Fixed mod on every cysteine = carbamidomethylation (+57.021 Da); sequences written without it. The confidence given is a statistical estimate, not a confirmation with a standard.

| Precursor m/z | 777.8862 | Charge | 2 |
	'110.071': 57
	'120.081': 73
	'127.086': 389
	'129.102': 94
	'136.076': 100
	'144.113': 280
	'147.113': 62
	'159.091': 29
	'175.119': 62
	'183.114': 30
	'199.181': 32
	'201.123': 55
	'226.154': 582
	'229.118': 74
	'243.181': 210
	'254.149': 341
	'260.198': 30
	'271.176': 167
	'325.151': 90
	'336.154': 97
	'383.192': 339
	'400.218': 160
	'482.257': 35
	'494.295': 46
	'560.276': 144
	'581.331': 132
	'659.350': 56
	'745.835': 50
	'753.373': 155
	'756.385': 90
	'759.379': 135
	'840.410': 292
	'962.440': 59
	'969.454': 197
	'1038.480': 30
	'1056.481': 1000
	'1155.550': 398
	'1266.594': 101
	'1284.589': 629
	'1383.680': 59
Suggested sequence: K[+43.0058]VEVSESGDSSFIK
P(correct): 90%
Elemental formula: C66H107N17O26 | Bonds covered: 11 of 13 | From protein: DNA-directed RNA polymerase subunit beta' (rpoC, Q9HWC9) | Location: 1263-1276 | Measured neutral mass: 1553.758 Da | Order not fixed by the main ion series: G8-D9, S11-F12
Annotation:
120.081 F immonium
129.102 y1-H2O
144.113 a1
147.113 y1
201.123 internal VE-CO
229.118 internal VE
243.181 a2
254.149 b2-NH3
260.198 y2
271.176 b2
383.192 b3-NH3
400.218 b3
482.257 b4-NH3
494.295 y4
581.331 y5
753.373 y7
840.410 y8
969.454 y9
1038.480 y10-H2O
1056.481 y10
1155.550 y11
1266.594 y12-H2O
1284.589 y12
1383.680 y13

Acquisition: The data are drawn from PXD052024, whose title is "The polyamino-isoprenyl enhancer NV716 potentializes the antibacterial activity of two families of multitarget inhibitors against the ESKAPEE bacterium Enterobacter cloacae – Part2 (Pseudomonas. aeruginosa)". organism=Pseudomonas aeruginosa BWHPSA046. Lysate (1 mg/mL) incubated with CyC32yne 200 µM or DMSO overnight; click reaction with desthiobiotin-PEG3-azide; acetone precipitation; streptavidin enrichment; in-gel trypsin digestion; nanoLC-MS/MS on Q Exactive Plus (HCD). Experimental condition: strain: PAO1; material: total cell lysate; extract: streptavidin enrichment of desthiobiotin-clicked proteins. The digest was prepared with trypsin. The experiment used Q Exactive Plus as its mass spectrometer. Processing: isotope clusters collapsed and converted to charge 1; other peaks left as measured.